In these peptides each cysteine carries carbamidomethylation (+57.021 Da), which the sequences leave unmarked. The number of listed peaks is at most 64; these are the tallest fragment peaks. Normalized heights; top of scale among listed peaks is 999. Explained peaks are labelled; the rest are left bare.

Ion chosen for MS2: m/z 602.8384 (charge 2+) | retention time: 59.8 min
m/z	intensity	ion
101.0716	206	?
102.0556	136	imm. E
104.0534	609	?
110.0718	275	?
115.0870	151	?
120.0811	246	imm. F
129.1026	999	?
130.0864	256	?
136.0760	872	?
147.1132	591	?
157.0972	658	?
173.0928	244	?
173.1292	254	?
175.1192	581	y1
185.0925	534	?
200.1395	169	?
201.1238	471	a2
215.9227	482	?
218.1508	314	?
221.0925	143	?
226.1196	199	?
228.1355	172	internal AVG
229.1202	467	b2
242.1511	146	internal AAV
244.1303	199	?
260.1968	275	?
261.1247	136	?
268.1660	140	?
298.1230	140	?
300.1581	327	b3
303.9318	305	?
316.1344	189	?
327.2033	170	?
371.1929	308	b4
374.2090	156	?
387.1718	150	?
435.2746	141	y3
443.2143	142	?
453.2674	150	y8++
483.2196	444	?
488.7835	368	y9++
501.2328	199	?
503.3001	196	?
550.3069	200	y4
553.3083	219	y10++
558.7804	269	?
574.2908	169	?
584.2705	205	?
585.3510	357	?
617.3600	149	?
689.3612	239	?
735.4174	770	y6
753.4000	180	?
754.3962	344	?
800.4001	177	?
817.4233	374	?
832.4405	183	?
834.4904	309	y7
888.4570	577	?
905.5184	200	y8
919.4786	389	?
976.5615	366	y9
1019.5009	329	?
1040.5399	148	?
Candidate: VEAAVGKDLFR
Certainty: 99%
PTMs: none; Molecular formula: C54H89N15O16; Calculated mass: 1203.6612 Da; Precursor error: +0.9 ppm; Bonds covered: 8 of 10; Protein: Glutathione S-transferase theta-1 (Gstt1, Q64471); Position in protein: 198-208; Neutral mass: 1203.662 Da

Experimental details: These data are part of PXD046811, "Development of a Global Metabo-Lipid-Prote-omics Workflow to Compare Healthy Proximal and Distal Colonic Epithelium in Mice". Organism(s): Mus musculus. Sample details: genotype: wild type; health: healthy. The peptides come from proteins digested with trypsin. Mass spectrometer: Q Exactive HF-X. Fragmentation method: HCD.